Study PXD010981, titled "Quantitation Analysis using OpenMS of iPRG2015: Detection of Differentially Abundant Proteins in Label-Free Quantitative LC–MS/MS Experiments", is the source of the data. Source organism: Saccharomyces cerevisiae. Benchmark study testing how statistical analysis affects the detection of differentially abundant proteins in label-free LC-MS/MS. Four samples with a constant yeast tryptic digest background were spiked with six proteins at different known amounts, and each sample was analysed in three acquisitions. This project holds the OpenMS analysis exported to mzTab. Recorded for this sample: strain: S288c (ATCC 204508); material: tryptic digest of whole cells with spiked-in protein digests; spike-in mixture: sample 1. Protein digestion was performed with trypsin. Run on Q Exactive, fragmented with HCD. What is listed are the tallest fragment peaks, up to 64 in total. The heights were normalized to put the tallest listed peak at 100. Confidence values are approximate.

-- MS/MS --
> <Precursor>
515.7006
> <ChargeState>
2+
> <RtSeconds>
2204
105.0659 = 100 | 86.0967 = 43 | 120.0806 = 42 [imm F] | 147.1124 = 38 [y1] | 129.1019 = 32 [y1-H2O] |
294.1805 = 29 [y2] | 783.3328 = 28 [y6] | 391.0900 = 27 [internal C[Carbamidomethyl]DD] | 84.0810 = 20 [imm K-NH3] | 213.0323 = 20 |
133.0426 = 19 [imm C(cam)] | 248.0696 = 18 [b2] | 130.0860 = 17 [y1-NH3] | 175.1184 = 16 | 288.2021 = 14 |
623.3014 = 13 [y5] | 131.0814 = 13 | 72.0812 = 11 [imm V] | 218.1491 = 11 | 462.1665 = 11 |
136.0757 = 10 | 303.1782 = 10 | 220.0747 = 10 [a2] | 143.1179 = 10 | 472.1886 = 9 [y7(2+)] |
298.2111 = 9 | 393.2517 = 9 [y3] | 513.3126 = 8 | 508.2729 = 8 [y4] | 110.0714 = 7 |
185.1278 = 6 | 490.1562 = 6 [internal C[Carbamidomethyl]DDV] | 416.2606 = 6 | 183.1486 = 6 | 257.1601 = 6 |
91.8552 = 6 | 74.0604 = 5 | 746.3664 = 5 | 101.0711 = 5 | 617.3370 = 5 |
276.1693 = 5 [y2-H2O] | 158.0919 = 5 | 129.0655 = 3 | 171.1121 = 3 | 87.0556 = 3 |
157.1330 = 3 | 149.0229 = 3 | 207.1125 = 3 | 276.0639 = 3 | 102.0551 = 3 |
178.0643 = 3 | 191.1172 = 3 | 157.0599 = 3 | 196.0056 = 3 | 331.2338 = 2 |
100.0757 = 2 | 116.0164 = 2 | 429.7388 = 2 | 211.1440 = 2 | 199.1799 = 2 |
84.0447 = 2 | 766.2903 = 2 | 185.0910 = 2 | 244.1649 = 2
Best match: SC[Carbamidomethyl]C[Carbamidomethyl]DDVFK [almost certain]
Elemental formula: C41H63N11O16S2 | Calculated mass: 1029.3896 Da | Error: -2.8 ppm | Share of listed intensity explained: 47% | Cleavages seen: 7 of 7 | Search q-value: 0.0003 | Protein's organism: Saccharomyces cerevisiae | Neutral mass: 1029.387 Da | Order taken from the database: none